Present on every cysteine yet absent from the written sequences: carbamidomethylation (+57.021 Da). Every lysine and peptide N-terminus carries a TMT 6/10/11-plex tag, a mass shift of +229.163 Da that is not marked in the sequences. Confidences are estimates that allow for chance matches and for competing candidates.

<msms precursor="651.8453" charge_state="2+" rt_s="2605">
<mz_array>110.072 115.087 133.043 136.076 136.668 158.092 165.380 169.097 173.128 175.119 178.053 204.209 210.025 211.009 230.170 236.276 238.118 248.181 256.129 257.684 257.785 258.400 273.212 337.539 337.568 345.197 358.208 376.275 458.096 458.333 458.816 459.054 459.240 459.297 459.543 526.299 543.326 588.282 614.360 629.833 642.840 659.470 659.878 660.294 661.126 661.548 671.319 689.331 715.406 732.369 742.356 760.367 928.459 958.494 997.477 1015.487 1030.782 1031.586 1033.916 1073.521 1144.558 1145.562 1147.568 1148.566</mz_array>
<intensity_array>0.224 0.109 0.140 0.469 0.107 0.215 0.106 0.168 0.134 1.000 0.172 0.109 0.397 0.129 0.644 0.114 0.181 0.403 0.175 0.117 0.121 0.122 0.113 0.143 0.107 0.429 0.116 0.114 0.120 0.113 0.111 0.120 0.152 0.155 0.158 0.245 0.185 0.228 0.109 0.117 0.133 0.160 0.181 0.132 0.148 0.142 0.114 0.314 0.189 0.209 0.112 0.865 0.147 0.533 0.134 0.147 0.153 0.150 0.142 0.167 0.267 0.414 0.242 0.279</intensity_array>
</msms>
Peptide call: DGGQ[Deamidated]TAPASIR, confident, 99%
Modified residues: deamidation on Q4; Calculated monoisotopic mass: 1301.6778 Da; Precursor error: -1.4 ppm; Intensity explained: 48%; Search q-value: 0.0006; Measured neutral mass: 1301.676 Da; Order taken from the database: P7-A8
Marked peaks: {"y1-17": 158.09, "y1": 175.12, "tag ion": 230.17, "int PAS-18": 238.12, "int PAS": 256.13, "b1": 345.20, "y7^2": 358.21, "b3": 459.24, "y5-17": 526.30, "y5": 543.33, "b4": 588.28, "y6": 614.36, "p-18^2": 642.84, "b5-18": 671.32, "b5": 689.33, "y7": 715.41, "a6": 732.37, "b6-18": 742.36, "b6": 760.37, "b8": 928.46, "y10": 958.49, "b9-18": 997.48, "b9": 1015.49}

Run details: The sample comes from Mus musculus. Sample details: material: primary lung fibroblasts; tmt channels: control, hypoosmotic, hyperosmotic, low temperature, high temperature (duplicates) mixed in one run. Enzyme: trypsin. The instrument was Q Exactive, and the fragmentation method was HCD.